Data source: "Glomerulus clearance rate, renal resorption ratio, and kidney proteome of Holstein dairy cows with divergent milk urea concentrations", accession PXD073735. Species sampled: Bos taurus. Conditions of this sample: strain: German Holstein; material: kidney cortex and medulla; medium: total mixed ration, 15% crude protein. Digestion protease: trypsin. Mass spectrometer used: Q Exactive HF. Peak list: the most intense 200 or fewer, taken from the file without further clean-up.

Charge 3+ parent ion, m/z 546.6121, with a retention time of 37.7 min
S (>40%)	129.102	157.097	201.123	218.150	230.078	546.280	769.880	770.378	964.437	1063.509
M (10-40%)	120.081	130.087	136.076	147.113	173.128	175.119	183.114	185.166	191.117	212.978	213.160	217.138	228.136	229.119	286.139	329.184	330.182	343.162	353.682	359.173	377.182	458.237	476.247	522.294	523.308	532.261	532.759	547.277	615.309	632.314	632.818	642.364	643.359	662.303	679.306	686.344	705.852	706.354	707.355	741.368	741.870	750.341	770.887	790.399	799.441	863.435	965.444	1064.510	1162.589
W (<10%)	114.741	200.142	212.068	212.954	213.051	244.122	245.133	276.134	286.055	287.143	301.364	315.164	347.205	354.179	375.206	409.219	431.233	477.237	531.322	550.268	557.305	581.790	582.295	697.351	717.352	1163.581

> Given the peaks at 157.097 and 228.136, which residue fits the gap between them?
The difference is 71.039, which corresponds to alanine (A), residue mass 71.037.

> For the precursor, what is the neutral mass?
Neutral mass = 3 × (m/z − 1.00728) = 1636.814 Da.

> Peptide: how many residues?
It has 15 residues.

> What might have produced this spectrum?
VGAFTVVC(pam)KDAEEAK 99%

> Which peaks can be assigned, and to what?
769.880: y14^2, 157.097: b2, 129.102: a2, 964.437: y8, 770.378: y14^2 13C, 218.150: y2, 1063.509: y9, 201.123: y2-17, 120.081: Imm-F, 705.852: y12^2, 706.354: y12^2 13C, 147.113: y1, 632.314: y11^2, 632.818: y11^2 13C, 532.261: y9^2, 662.303: y6, 377.182: internal GAFT, 228.136: b3, 790.399: y7, 741.368: y13^2, 1064.510: y9 13C, 130.087: y1-17, 458.237: b5-18, 1162.589: b11, 741.870: y13^2 13C, 965.444: y8 13C, 476.247: b5, 532.759: y9^2 13C, 329.184: y3-18, 276.134: internal GAF, 582.295: b11^2 13C, 581.790: b11^2, 200.142: a3, 557.305: b6-18, 697.351: y12-17^2, 375.206: b4, 315.164: internal KDA
Likely interfering peptide: DNLAEDIM(ox)R [z=2] - 175.119: y1, 230.078: b2, 343.162: b3, 550.268: y4, 679.306: y5, 750.341: y6, 863.435: y7